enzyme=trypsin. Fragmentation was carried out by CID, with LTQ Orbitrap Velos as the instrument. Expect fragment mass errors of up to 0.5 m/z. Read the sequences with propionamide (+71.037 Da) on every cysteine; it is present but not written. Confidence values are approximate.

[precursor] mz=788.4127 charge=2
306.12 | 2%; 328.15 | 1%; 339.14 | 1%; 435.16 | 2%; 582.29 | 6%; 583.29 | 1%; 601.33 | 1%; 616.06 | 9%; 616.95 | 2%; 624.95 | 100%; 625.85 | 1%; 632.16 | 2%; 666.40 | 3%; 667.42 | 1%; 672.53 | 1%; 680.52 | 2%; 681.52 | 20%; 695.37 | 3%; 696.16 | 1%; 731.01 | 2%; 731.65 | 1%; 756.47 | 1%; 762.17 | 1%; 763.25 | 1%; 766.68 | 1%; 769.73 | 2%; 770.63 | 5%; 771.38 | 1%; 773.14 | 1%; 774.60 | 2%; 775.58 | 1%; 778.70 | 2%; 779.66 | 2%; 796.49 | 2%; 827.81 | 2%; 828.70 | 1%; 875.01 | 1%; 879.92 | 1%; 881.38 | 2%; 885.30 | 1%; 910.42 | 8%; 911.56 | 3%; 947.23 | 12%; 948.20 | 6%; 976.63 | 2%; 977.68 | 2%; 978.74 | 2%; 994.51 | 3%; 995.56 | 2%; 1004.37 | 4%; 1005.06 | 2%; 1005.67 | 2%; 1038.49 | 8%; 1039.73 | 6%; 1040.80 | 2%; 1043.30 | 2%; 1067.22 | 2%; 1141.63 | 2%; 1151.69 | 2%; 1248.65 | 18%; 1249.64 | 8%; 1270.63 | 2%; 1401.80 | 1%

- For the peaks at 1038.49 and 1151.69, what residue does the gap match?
  The gap equals 113.20 and corresponds to leucine or isoleucine (L/I), which has a residue mass of 113.08.

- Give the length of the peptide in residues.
  It has 13 residues.

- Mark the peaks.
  {"306.12": "y(2)", "435.16": "y(3)", "582.29": "y(4)", "695.37": "y(5)", "796.49": "y(6)", "910.42": "y(7)", "1038.49": "y(8)", "1151.69": "y(9)", "1248.65": "y(10)", "624.95": "y(10)^2", "681.52": "y(11)^2", "666.40": "b(6)", "994.51": "b(9)", "616.06": "y(10)-H2O^2", "583.29": "y(4)+i", "667.42": "b(6)+i", "911.56": "y(7)+i", "995.56": "b(9)+i", "1249.64": "y(10)+i"}

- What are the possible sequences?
  VDIPLQNTIFEMR 99%

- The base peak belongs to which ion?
  The peak at m/z 624.95 is the ion y(10)^2, which here means the last 10 residues (PLQNTIFEMR), charge 2+.

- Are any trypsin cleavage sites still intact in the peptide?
  The peptide contains none.

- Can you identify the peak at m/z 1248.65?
  The ion at m/z 1248.65 is y(10), corresponding to the last 10 residues (PLQNTIFEMR), charge 1+.

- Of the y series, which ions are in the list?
  y2, y3, y4, y5, y6, y7, y8, y9, y10 and y11.